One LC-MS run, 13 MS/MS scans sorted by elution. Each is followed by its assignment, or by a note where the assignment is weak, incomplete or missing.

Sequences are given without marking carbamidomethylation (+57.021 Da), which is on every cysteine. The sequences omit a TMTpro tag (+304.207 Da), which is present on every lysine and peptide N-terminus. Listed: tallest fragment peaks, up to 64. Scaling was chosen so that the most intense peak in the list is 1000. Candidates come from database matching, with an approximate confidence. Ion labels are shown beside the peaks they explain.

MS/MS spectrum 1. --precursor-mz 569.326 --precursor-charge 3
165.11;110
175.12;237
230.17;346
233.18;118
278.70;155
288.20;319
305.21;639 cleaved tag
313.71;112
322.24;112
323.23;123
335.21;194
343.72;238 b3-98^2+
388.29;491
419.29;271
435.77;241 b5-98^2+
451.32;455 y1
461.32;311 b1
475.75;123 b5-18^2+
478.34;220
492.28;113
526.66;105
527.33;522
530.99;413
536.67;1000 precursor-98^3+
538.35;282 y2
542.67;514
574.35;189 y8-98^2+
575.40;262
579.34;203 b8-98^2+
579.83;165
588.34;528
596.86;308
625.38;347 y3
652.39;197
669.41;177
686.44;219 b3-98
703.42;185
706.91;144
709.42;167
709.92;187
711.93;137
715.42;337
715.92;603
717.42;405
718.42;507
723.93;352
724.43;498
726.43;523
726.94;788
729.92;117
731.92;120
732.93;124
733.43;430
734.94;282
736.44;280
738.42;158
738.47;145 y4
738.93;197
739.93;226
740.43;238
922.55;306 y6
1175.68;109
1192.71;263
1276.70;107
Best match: RRS(+79.97)PSLSSK [90%]
Calculated monoisotopic mass: 1704.9533 Da | Matched intensity: 26% | Observed mass: 1704.956 Da | Stretches of unproven order: R2-S3, P4-S5

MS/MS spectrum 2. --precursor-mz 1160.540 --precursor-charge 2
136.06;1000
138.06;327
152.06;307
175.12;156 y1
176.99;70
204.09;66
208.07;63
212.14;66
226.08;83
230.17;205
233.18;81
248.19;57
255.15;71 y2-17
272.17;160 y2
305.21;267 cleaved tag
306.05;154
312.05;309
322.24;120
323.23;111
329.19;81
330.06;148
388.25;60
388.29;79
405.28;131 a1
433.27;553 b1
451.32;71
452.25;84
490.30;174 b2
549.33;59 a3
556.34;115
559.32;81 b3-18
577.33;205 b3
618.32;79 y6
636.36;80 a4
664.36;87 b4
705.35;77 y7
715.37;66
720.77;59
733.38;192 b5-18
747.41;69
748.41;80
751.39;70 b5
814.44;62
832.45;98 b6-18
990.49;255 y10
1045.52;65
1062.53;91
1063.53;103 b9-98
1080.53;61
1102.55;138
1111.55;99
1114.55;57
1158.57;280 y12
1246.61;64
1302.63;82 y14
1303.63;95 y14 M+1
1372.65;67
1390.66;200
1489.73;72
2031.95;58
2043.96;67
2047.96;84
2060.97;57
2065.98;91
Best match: QGSSSVS(+79.97)GSPAPSTSGTSTPR with an M+1 precursor [60%]; alternatively QGSSS(+79.97)VSGSPAPSTSGTSTPR with an M+1 precursor [15%]; alternatively QGSSSVSGS(+79.97)PAPSTSGTSTPR with an M+1 precursor [10%]
The peaks do not settle the modification site.
Protein match: Voltage-dependent P/Q-type calcium channel subunit alpha-1A (Cacna1a, P97445) | Observed mass: 2319.065 Da (M+1 peak)

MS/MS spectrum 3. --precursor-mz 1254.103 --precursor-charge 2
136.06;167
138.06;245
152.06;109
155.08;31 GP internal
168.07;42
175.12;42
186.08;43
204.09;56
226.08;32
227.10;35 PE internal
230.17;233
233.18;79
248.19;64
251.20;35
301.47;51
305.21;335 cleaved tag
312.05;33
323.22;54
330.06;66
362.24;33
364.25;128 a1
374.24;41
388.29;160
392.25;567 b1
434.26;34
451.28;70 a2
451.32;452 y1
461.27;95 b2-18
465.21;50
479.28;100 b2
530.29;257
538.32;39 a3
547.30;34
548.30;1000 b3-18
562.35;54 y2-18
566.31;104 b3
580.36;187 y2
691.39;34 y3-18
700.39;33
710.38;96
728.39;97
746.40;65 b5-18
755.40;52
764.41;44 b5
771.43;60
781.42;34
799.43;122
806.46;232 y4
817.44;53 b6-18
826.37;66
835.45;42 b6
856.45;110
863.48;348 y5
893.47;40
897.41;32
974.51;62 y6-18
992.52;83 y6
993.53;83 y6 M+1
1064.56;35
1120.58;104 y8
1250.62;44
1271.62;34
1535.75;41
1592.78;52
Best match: SSSPTAGPST(+79.97)EGAEGPEEK with an M+1 precursor [45%]; alternatively SSSPTAGPS(+79.97)TEGAEGPEEK with an M+1 precursor [45%]
The peaks do not settle the modification site.
Protein match: Lysine-specific demethylase 2B (Kdm2b, Q6P1G2) | Observed mass: 2506.191 Da (M+1 peak)

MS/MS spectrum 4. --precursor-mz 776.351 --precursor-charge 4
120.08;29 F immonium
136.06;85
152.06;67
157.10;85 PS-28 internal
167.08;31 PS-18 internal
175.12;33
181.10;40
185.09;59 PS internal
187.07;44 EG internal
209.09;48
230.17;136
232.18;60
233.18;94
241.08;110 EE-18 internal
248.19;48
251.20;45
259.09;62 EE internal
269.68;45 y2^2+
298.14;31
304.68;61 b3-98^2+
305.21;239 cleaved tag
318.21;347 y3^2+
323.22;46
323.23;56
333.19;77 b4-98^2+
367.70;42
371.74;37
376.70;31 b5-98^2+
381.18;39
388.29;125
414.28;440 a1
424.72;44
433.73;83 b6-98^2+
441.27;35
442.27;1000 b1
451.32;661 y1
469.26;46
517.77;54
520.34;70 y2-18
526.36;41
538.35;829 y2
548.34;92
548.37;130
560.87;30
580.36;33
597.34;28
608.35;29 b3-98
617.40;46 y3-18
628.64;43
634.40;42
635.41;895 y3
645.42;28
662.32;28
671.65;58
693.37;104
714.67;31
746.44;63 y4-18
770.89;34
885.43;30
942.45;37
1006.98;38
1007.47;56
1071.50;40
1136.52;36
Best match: HPS(+79.97)GSNVS(+79.97)FSRDTEGGEEEPSK with an M+1 precursor [35%]; alternatively HPS(+79.97)GSNVSFS(+79.97)RDTEGGEEEPSK with an M+1 precursor [30%]; alternatively HPS(+79.97)GSNVSFSRDT(+79.97)EGGEEEPSK with an M+1 precursor [20%]
The peaks do not settle the modification site.
Protein match: Transmembrane protein 94 (Tmem94, Q7TSH8) | Observed mass: 3101.375 Da (M+1 peak)

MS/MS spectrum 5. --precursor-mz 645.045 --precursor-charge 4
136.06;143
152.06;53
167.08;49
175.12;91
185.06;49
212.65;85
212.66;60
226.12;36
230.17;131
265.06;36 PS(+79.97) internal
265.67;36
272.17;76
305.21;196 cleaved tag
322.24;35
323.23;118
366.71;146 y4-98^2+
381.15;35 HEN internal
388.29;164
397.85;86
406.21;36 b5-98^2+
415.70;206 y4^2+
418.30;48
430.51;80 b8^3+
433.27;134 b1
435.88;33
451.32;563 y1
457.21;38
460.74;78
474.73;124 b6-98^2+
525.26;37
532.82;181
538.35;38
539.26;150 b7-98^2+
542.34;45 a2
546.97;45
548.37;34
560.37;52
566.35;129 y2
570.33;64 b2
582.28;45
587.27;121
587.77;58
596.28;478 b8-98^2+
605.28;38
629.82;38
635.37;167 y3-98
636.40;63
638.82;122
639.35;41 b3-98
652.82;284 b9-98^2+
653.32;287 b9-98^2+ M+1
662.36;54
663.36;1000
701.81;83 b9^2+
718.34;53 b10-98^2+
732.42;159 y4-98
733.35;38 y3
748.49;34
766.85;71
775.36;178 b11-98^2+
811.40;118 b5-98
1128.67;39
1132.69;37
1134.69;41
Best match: QHS(+79.97)GDHENLMNVPS(+79.97)DK with an M+1 precursor [99%]
Calculated monoisotopic mass: 2575.1425 Da | Matched intensity: 52% | Protein match: Phosphoprotein associated with glycosphingolipid-enriched microdomains 1 (Pag1, Q3U1F9) | Observed mass: 2576.151 Da (M+1 peak) | Stretches of unproven order: S3-N8, M10-V12

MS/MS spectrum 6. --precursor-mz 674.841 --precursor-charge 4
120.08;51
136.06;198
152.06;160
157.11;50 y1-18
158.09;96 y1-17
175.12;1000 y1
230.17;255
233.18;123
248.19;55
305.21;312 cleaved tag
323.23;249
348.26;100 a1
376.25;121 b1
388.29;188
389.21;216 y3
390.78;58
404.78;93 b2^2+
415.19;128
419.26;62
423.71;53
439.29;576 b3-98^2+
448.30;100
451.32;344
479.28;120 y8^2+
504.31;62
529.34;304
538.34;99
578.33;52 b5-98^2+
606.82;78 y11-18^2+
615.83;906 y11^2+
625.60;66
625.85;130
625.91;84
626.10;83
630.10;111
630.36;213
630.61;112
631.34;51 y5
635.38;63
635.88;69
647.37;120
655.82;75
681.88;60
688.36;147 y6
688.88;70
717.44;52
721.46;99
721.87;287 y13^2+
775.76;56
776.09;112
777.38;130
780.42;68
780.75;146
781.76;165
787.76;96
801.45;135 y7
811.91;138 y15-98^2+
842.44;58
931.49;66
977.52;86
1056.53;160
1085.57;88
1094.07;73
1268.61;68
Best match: AKS(+79.97)PT(+79.97)PDGSERIGLEVDR with an M+1 precursor [98%]
Calculated monoisotopic mass: 2694.3276 Da | Matched intensity: 46% | Protein match: YTH domain-containing protein 1 (Ythdc1, E9Q5K9) | Observed mass: 2695.335 Da (M+1 peak) | Stretches of unproven order: S3-T5, P6-D7, G8-E10, L14-E15, V16-D17

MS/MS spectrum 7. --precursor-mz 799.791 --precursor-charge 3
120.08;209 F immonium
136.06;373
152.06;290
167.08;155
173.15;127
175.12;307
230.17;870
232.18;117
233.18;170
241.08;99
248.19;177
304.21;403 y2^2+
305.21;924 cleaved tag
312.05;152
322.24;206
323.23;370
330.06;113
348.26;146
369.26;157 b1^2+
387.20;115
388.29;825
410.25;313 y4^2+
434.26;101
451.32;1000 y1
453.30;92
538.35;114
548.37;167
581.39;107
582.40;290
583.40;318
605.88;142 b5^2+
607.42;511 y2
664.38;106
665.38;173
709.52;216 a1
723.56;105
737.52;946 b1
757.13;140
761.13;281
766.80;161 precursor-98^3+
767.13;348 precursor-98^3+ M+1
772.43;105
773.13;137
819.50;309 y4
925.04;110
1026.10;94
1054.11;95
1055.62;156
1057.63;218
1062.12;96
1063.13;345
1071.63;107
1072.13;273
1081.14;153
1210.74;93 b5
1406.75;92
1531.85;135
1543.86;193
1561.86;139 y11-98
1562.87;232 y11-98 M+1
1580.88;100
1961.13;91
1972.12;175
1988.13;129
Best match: KPTFQLSS(+79.97)PDRK with an M+1 precursor [55%]; alternatively KPTFQLS(+79.97)SPDRK with an M+1 precursor [5%]
The peaks do not settle the modification site.
Observed mass: 2396.351 Da (M+1 peak)

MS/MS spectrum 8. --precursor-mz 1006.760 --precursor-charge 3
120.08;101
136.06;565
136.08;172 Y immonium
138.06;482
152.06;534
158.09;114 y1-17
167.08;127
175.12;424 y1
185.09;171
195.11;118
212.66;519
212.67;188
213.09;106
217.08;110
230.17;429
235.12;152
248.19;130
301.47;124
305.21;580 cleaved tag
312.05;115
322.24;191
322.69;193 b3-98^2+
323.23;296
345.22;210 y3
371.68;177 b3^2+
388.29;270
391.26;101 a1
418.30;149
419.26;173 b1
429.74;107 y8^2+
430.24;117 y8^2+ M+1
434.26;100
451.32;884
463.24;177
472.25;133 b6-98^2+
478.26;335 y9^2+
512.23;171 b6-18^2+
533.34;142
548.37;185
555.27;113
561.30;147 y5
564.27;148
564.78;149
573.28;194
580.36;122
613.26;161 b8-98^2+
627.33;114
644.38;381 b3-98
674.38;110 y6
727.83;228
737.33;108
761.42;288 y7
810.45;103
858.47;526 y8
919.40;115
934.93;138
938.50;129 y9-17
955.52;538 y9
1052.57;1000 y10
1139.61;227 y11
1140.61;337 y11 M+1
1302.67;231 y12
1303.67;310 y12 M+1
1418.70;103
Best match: NRS(+79.97)PSDS(+79.97)DM(+15.99)EDYSPPPSLSEVAR with an M+2 precursor [50%]; alternatively NRS(+79.97)PS(+79.97)DSDM(+15.99)EDYSPPPSLSEVAR with an M+2 precursor [45%]
The peaks do not settle the modification site.
Protein match: Nipped-B-like protein (Nipbl, Q6KCD5) | Observed mass: 3017.258 Da (M+2 peak)

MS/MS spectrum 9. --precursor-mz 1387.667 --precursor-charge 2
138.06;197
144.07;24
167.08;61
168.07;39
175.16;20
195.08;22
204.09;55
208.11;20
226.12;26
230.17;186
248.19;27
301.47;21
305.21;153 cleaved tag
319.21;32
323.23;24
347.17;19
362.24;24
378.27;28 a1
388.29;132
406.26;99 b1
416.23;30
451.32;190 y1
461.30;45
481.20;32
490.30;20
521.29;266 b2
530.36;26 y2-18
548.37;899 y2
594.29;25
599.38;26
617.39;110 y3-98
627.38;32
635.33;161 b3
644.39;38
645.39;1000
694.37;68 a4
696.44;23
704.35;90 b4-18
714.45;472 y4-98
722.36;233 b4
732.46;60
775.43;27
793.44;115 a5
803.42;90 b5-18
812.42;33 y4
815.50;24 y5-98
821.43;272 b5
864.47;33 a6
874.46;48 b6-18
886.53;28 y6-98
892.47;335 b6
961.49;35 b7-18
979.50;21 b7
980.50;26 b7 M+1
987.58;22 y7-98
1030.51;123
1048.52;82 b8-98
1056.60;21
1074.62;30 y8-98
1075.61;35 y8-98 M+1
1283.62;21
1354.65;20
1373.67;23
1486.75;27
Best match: TDNSVASS(+79.97)PSSAISTATPS(+79.97)PK with an M+1 precursor [85%]
Calculated monoisotopic mass: 2772.3117 Da | Matched intensity: 61% | Protein match: Lysine-specific demethylase 6A (Kdm6a, O70546) | Observed mass: 2773.319 Da (M+1 peak) | Stretches of unproven order: S8-T17, P18-S19

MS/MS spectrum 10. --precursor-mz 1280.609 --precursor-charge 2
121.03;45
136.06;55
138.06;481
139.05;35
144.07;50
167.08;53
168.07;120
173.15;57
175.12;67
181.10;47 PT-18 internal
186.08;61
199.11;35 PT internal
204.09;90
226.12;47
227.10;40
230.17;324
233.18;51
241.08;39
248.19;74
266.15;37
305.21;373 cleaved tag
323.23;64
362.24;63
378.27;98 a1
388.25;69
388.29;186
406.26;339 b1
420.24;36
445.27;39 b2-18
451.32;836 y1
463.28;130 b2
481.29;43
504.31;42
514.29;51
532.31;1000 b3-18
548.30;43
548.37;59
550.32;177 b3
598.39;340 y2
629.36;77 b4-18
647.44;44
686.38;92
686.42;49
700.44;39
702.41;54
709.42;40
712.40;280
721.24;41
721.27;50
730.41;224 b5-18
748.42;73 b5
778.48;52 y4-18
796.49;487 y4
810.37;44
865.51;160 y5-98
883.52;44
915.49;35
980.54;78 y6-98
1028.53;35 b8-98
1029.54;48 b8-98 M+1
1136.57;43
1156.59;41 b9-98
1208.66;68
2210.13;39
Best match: TGSPTPS(+79.97)NQLNDS(+79.97)PTFK with an M+1 precursor [50%]; alternatively TGSPT(+79.97)PSNQLNDS(+79.97)PTFK with an M+1 precursor [30%]; alternatively TGS(+79.97)PTPSNQLNDS(+79.97)PTFK with an M+1 precursor [15%]
The peaks do not settle the modification site.
Protein match: Histone-lysine N-methyltransferase SETD2 (Setd2, E9Q5F9) | Observed mass: 2559.203 Da (M+1 peak)

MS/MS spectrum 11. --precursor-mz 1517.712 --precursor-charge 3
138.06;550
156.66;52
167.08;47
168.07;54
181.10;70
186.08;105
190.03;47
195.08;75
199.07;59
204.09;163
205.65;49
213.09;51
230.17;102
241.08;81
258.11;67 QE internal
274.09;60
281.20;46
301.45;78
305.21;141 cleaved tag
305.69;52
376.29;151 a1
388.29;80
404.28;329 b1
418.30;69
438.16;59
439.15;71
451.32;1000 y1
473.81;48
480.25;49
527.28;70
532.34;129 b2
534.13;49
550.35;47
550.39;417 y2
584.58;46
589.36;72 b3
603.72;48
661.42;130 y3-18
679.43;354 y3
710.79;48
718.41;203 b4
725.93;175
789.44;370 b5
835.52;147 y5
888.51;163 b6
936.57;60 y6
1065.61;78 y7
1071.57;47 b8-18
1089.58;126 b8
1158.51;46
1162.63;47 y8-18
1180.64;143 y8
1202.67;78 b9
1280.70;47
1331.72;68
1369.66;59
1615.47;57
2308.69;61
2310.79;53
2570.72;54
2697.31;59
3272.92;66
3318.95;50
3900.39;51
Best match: VQGEAVSNIQENT(+79.97)QTPTVQEESEEEEVDETGVEVK with an M+2 precursor [90%]
Calculated monoisotopic mass: 4548.1413 Da | Matched intensity: 57% | Observed mass: 4550.114 Da (M+2 peak) | Stretches of unproven order: S7-N8, Q10-V27, G31-V32

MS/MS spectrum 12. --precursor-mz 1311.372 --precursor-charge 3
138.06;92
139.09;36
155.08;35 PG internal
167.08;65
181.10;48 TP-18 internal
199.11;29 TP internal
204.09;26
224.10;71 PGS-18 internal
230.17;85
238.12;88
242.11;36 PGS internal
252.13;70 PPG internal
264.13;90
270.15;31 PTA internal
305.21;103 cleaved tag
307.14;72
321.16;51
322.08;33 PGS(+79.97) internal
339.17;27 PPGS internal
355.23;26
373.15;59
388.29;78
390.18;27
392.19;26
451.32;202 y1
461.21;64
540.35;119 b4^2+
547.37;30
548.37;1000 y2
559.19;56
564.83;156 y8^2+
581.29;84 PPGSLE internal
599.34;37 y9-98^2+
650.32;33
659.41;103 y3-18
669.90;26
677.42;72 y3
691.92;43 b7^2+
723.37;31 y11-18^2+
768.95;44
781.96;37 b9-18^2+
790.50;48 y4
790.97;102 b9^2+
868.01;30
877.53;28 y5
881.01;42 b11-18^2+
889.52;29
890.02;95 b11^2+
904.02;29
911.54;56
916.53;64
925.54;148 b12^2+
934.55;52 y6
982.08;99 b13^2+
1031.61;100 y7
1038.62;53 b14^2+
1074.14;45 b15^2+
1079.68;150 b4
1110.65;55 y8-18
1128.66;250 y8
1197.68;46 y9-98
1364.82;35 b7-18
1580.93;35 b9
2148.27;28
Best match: RKADTTTPTPTAILAPGS(+79.97)PAS(+79.97)PPGSLEPK with an M+1 precursor [99%]
Calculated monoisotopic mass: 3930.0726 Da | Matched intensity: 74% | Protein match: Bromodomain-containing protein 2 (Brd2, Q7JJ13) | Observed mass: 3931.094 Da (M+1 peak) | Stretches of unproven order: R1-D4, P8-T9, P10-T11, P16-S21

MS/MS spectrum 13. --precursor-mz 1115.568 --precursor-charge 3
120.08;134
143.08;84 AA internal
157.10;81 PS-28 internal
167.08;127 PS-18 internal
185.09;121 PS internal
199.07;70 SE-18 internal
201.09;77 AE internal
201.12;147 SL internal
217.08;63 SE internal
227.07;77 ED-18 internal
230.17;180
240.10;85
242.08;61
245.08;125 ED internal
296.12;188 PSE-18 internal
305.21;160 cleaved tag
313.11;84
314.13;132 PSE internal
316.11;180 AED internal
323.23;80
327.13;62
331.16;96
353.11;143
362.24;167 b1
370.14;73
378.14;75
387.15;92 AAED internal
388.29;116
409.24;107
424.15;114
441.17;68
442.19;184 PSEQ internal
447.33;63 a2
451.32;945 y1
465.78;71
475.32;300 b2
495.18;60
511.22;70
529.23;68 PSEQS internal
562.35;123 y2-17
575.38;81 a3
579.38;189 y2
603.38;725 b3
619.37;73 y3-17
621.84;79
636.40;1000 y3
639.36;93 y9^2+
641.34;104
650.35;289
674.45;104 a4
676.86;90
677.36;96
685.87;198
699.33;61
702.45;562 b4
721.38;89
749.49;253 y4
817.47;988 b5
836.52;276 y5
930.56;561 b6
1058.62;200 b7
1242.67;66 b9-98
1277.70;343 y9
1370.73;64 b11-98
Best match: GLQVDLQS(+79.97)DGAAAEDIVPSEQSLGQK with an M+1 precursor [99%]
Calculated monoisotopic mass: 3342.6841 Da | Matched intensity: 77% | Protein match: DNA replication licensing factor MCM4 (Mcm4, P49717) | Observed mass: 3343.682 Da (M+1 peak) | Stretches of unproven order: S8-V17, P18-Q21

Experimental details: Material from Mus musculus was analysed. Conditions of this sample: run type: fraction series; material: leukemia cells from xenograft; health: CRLF2-rearranged Ph-like B-cell acute lymphoblastic leukemia; treatment: ruxolitinib in vivo; extract: TiO2 phosphopeptide enrichment; mixed channels: ruxolitinib 0, 3, 7, 28, 56 days in two xenograft models; fraction: 8. The protease used was trypsin. Run on Q Exactive HF, fragmented with HCD.